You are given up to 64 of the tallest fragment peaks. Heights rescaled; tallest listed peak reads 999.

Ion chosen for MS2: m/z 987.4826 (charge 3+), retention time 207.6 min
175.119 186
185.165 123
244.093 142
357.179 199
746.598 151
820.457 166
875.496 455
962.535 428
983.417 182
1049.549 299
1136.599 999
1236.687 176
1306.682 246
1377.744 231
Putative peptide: EGQNDIYYITGESIAAVSSSPFLETLR
Certainty: 90%
Modifications: none | Formula: C131H202N32O46 | Precursor mass error: -6.5 ppm | Share of listed intensity explained: 76% | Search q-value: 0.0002 | Measured neutral mass: 2959.426 Da | Order not shown by the fragments: E1-Y8, I9-I14, A16-V17, P21-L26
Interpreted peaks: 175.12 y1, 875.50 y7, 962.54 y8, 1049.55 y9, 1136.60 y10, 1306.68 y12, 1377.74 y13, 983.42 b8

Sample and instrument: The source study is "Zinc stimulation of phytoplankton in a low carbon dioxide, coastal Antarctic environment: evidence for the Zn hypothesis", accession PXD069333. Conditions of this sample: organism: marine phytoplankton community (marine metagenome); material: seawater particulate biomass on GFF filter; setting: coastal Antarctic surface ocean, shipboard incubation. Digestion of the proteins employed trypsin. Acquisition was done on Orbitrap Fusion.